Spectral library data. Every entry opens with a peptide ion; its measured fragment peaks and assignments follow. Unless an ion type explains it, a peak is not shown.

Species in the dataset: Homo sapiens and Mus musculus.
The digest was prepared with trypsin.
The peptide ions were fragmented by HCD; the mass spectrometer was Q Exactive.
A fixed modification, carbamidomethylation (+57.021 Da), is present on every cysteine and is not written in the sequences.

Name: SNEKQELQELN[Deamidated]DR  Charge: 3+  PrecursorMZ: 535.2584
158.093 4 y1-NH3
174.087 7 a2
175.119 77 y1
185.055 15 b2-NH3
202.082 33 b2
240.098 7 int QE-H2O
240.134 16 int EK-H2O
242.149 10 int LQ
258.108 11 int QE
258.145 4 int EK
273.119 4 y2-NH3
290.146 100 y2
331.125 11 b3
358.665 12 b6++
371.192 4 int QEL
379.179 23 y6-H2O++
386.204 4 int EKQ
405.173 51 y3
442.197 4 b4-NH3
459.224 4 b4
499.288 8 int KQEL
518.256 57 y4
569.271 9 b5-H2O
570.258 8 b5-NH3
587.283 15 b5
628.815 3 y10-NH3++
629.286 19 y5-H2O
637.319 9 y10++
647.299 98 y5
698.313 8 b6-H2O
699.296 21 b6-NH3
716.322 59 b6
758.339 63 y6-NH3
775.362 69 y6
812.378 8 b7-NH3
829.407 22 b7
888.441 8 y7
Match probability: 0.99

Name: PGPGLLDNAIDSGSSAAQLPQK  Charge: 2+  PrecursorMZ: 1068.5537
147.112 2 y1
155.081 2 b2
198.123 2 int PQ-CO
211.144 2 int LP
226.119 24 int PQ
257.163 3 y2-H2O
258.145 2 y2-NH3
268.168 3 int PGL
309.155 4 b4
354.215 7 y3-H2O
355.200 2 y3-NH3
372.224 100 y3
381.251 2 int PGLL
394.245 12 a5
422.242 13 b5
485.310 17 y4
496.279 3 int PGLLD
507.330 7 a6
535.326 15 b6
613.368 2 y5
632.346 3 b7-H2O
650.355 19 b7
684.407 7 y6
747.369 3 b8-NH3
818.412 2 b9-NH3
835.436 8 b9
929.502 3 y9
948.510 14 b10
986.534 8 y10
991.519 11 y20++
1059.558 3 precursor-H2O++
1060.051 12 precursor-NH3++
1063.547 15 b11
1073.555 14 y11
1188.586 16 y12
1301.657 12 y13
1372.705 4 y14
1452.683 3 b16
1486.744 10 y15
1523.743 7 b17
1601.798 9 y16
1651.808 3 b18
1714.875 6 y17
1736.881 3 a19
1746.853 3 b19-H2O
1747.860 6 b19-NH3
1764.861 18 b19
Match probability: 0.99